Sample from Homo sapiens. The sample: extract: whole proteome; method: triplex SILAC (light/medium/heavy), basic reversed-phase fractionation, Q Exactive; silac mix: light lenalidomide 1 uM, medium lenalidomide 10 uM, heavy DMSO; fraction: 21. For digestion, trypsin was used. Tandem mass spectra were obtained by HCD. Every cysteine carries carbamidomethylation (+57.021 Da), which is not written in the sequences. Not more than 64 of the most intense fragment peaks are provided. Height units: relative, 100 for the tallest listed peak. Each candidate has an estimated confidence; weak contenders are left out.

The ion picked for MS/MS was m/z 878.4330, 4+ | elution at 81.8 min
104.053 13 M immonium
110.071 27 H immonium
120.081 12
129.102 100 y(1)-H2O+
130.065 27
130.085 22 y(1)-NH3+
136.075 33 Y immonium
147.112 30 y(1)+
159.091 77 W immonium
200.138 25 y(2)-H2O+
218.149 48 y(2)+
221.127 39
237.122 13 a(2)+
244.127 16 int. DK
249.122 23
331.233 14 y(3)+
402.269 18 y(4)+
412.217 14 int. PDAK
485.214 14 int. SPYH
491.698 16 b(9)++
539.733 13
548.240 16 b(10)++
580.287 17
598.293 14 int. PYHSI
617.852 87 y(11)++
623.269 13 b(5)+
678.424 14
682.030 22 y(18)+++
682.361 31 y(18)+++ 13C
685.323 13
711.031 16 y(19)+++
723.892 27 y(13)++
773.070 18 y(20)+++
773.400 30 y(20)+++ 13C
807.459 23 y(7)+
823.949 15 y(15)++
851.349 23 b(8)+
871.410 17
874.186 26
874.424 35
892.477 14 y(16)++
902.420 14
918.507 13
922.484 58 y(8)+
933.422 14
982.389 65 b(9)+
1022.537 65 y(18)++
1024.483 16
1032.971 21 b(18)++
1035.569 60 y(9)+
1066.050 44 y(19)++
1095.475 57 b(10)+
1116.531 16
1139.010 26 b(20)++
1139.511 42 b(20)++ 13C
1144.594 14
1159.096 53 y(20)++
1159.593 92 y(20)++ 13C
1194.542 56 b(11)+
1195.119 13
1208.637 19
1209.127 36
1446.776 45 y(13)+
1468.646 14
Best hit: YTDKDNGGMLVWSPYHSIPDAKLDEYIAIAK (prob. 99%)
Modifications: none
Formula: C160H240N38O49S
Precursor error: -4.2 ppm
Bond coverage: 18 of 30
Protein: REST corepressor 3 (RCOR3, Q9P2K3)
Protein positions: 21-51
Measured neutral mass: 3509.703 Da
Residues the ladder does not order: Y1-D5, N6-G8, P14-Y15, S17-I18, P19-D20, A21-K22, E25-I27